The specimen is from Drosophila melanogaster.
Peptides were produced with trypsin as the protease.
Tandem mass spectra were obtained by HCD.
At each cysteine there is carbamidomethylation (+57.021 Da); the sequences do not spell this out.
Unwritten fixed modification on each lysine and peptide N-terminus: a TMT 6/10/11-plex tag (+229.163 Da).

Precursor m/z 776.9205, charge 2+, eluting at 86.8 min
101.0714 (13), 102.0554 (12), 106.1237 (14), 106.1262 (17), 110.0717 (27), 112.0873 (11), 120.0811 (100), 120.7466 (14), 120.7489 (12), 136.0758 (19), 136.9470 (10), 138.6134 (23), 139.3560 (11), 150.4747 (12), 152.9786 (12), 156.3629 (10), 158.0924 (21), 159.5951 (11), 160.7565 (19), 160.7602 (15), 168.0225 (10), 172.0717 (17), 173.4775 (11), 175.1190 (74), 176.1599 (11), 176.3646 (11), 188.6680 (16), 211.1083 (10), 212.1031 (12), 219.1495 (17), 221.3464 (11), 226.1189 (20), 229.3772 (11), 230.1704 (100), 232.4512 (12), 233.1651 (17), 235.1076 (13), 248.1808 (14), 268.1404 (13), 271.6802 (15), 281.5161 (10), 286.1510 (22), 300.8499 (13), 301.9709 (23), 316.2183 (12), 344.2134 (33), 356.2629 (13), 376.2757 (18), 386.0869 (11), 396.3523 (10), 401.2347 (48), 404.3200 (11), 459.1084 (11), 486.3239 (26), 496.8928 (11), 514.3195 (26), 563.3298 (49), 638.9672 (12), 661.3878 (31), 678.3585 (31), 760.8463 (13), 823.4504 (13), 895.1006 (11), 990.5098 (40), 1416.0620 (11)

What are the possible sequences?
NGIFVDDFLQR
Match probability: 99%

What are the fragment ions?
120.0811 = Imm-F | 230.1704 = whole tag | 175.1190 = y1 | 563.3298 = y4 | 401.2347 = b2 | 990.5098 = b7 | 344.2134 = b1 | 678.3585 = y5 | 661.3878 = b4 | 514.3195 = b3 | 486.3239 = a3 | 286.1510 = y2-NH3 | 158.0924 = y1-NH3 | 101.0714 = Imm-Q | 316.2183 = a1 | 112.0873 = Imm-R-NH3

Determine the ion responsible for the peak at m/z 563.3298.
The identity of the m/z 563.3298 peak is y4: the last 4 residues (FLQR), charge 1+.

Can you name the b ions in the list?
b1, b2, b3, b4 and b7.

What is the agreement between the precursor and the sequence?
The expected m/z is 776.9197, making the error +1.0 ppm.